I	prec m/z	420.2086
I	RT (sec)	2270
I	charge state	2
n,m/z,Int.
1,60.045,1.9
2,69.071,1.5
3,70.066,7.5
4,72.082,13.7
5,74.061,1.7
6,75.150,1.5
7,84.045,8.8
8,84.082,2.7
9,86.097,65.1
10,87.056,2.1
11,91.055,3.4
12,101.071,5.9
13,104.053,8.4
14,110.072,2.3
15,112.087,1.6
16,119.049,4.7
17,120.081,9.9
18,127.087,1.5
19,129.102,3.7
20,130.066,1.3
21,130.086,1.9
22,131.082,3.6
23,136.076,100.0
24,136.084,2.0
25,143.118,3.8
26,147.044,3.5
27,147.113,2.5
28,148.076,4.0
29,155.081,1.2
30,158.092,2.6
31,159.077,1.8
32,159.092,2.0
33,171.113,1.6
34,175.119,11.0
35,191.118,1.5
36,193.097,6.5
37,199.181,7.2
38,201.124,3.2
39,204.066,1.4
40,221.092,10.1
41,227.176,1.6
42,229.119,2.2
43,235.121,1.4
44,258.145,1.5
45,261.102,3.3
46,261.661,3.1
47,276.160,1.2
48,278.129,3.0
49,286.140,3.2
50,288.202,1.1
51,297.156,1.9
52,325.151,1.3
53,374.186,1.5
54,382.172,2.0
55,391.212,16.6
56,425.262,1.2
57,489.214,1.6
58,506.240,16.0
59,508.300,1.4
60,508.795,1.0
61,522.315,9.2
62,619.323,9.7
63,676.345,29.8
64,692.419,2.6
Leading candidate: YGLDLCR
Certainty: 0.99
Mods: none | Chemical formula: C36H58N10O11S | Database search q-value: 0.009 | Order taken from the database: none
Assignments: 136.076 is imm(Y), 86.097 is imm(L/I), 676.345 is y6, 391.212 is y3, 506.240 is y4, 175.119 is y1, 221.092 is b2, 619.323 is y5, 193.097 is a2, 143.118 is int(GL-CO), 261.102 is y2-NH3, 286.140 is int(GLD), 201.124 is int(LD-CO), 278.129 is y2, 158.092 is y1-NH3, 229.119 is int(LD), 171.113 is int(GL), 112.087 is imm(R-NH3), 489.214 is y4-NH3, 374.186 is y3-NH3

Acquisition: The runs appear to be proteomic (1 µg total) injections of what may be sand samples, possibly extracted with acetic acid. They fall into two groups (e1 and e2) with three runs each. Digestion was done with trypsin. Frag. method: HCD.